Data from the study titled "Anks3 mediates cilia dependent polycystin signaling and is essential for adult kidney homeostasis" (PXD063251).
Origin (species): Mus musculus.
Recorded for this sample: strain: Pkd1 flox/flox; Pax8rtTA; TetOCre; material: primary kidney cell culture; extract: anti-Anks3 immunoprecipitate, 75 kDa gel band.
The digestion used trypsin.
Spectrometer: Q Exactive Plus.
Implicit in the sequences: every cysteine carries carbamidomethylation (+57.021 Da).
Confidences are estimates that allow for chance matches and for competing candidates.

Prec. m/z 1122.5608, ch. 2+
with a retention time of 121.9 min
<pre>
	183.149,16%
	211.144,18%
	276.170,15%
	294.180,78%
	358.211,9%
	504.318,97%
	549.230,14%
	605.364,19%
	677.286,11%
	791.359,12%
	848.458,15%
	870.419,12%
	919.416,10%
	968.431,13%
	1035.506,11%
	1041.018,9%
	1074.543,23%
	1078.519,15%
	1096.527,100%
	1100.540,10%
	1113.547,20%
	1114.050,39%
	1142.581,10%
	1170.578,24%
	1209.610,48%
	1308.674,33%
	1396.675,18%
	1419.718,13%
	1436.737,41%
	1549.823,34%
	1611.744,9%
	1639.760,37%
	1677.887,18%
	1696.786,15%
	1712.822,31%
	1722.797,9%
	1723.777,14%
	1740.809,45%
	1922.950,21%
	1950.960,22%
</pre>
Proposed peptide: YSTNTQIQVLPEGGETPIFK + a sodium ion in place of a proton (+21.982 Da) (site open) (fairly confident, 90%)
From protein: Scinderin (Scin, Q60604)
Position in protein: 322-341
Protein's organism: Mus musculus
Observed mass: 2243.107 Da
Fragment ions: y10 1096.53, y4 504.32, y2 294.18, y11 1209.61, b16 1740.81, y13 1436.74, precursor-NH3^2 1114.05, b15 1639.76, y14 1549.82, y12 1308.67, b18 1950.96, a18 1922.95, precursor-H2O^2 1113.55, y5 605.36, b12 1396.68, y15 1677.89, int(LP) 211.14, int(LP-CO) 183.15, y10-H2O 1078.52, y8 848.46, y2-H2O 276.17, b16-NH3 1723.78, b5-H2O 549.23, y13-NH3 1419.72, b7-NH3 791.36, b6-H2O 677.29, b9 1035.51, b8-NH3 919.42, b16-H2O 1722.80, int(PIF) 358.21, y19^2 1041.02